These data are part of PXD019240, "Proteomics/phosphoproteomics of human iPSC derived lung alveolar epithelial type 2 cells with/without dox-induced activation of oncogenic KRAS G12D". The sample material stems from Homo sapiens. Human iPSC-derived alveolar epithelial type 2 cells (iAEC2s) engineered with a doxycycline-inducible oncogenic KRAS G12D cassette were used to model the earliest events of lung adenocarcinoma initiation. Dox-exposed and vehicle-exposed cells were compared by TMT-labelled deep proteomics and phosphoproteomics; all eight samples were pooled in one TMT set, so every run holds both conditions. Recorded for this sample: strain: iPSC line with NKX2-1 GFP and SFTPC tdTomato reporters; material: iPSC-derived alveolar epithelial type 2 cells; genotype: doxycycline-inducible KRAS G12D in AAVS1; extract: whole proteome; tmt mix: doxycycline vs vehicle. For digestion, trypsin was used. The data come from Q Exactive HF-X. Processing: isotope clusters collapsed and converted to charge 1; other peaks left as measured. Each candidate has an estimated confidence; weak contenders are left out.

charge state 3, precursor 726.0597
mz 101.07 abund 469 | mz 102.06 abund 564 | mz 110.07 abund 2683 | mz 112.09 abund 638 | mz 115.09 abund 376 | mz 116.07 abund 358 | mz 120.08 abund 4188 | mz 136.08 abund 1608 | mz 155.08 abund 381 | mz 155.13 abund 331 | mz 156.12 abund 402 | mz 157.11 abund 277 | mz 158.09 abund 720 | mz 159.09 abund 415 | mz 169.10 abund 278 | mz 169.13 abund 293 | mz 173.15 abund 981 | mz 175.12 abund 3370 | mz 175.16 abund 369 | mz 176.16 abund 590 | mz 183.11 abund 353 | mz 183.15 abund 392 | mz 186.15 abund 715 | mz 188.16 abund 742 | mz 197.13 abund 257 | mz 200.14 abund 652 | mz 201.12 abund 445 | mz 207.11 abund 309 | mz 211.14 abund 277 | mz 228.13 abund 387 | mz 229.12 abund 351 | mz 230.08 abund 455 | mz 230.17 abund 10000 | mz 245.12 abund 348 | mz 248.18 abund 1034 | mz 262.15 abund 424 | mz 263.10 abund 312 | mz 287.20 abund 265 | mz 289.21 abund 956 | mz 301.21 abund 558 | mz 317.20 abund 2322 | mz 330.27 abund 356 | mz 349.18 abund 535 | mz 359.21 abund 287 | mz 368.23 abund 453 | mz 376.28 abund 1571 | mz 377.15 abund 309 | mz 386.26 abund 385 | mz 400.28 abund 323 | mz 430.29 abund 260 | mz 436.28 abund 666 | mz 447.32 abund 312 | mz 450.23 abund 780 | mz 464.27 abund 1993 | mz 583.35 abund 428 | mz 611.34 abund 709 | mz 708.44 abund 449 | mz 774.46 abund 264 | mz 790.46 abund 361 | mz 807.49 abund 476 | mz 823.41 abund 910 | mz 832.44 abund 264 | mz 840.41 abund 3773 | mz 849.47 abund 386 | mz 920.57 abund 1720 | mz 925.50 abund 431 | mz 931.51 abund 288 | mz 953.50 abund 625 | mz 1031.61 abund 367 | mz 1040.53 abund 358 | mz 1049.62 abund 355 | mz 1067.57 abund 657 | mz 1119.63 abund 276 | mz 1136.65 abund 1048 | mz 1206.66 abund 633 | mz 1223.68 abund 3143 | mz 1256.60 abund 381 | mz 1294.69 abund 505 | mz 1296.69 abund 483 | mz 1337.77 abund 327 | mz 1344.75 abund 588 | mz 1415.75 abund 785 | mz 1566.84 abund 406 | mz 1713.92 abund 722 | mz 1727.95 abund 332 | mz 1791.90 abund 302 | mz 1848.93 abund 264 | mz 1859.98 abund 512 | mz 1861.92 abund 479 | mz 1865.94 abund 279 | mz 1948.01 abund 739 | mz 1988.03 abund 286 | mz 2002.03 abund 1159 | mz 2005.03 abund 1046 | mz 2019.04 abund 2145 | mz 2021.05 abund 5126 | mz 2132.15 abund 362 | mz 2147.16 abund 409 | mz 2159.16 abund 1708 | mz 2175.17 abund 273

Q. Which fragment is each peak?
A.
175.12 y1 +R
262.15 y2 +S
349.18 y3 +S
450.23 y4 +T
807.49 y5 +K[+229.1629]
920.57 y6 +L
1049.62 y7 +E
1136.65 y8 +S
1223.68 y9 +S
1859.98 y14
317.20 b1 +[+229.1629]-S
464.27 b2 +F
611.34 b3 +F
840.41 b5 +DN
953.50 b6 +I
1040.53 b7 +S
1256.60 b9 +SE
157.11 y1-H2O
158.09 y1-NH3
245.12 y2-NH3
790.46 y5-NH3
1031.61 y7-H2O
1119.63 y8-NH3
1206.66 y9-NH3
289.21 a1
436.28 a2
583.35 a3
925.50 a6
377.15 int. FDN
102.06 immonium E
112.09 immonium R-NH3
120.08 immonium F
230.17 intact tag

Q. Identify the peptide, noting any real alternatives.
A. [+229.1629]-SFFDNISSELK[+229.1629]TSSR
Reliability: very high
Next best: nothing close

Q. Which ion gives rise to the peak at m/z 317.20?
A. The ion observed at m/z 317.20 is b1. It represents the first residue (S), charge 1+.

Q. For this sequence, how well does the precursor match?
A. That is an error of -0.2 ppm, since the calculated m/z is 726.0599.

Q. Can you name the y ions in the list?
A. y1, y2, y3, y4, y5, y6, y7, y8, y9 and y14.

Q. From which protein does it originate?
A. Protein LSM14 homolog B (LSM14B, Q9BX40), residues 317 to 331.